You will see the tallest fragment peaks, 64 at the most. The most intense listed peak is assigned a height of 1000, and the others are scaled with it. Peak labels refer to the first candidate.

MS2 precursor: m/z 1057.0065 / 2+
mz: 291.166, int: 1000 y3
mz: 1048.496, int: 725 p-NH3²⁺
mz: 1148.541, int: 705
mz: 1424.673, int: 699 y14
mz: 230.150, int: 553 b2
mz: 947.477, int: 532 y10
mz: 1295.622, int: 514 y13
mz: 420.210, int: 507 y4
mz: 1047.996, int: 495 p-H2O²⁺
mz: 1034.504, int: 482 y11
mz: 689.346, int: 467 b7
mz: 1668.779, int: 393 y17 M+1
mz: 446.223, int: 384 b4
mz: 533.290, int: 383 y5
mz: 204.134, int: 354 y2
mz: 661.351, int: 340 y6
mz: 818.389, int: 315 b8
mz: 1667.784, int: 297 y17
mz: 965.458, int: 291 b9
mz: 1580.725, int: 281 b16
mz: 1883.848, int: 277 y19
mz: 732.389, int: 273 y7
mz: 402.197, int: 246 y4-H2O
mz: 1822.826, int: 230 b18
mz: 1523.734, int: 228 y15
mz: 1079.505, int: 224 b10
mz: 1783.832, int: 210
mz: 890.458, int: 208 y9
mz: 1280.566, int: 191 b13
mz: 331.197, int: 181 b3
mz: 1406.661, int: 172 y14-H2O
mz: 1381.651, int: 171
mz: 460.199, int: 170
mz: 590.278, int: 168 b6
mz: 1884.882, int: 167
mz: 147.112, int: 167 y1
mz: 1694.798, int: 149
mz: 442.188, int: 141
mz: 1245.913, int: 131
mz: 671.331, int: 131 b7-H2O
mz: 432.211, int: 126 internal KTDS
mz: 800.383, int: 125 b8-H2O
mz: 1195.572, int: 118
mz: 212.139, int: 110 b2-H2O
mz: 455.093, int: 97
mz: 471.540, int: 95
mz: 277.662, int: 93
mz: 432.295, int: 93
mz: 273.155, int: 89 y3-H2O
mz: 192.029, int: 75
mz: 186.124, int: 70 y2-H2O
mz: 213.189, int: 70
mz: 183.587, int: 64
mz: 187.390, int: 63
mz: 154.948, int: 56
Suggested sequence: TKTDSGVEFNSGGTAQLESGK (0.99)
Modifications: none; Molecular formula: C87H141N25O36; Cleavages seen: 18 of 20; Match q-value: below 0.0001; Neutral mass: 2111.998 Da

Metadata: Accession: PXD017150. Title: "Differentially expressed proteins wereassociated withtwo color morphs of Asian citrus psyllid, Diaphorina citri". Sample: Diaphorina citri. enzyme=trypsin. The experiment used Q Exactive as its mass spectrometer.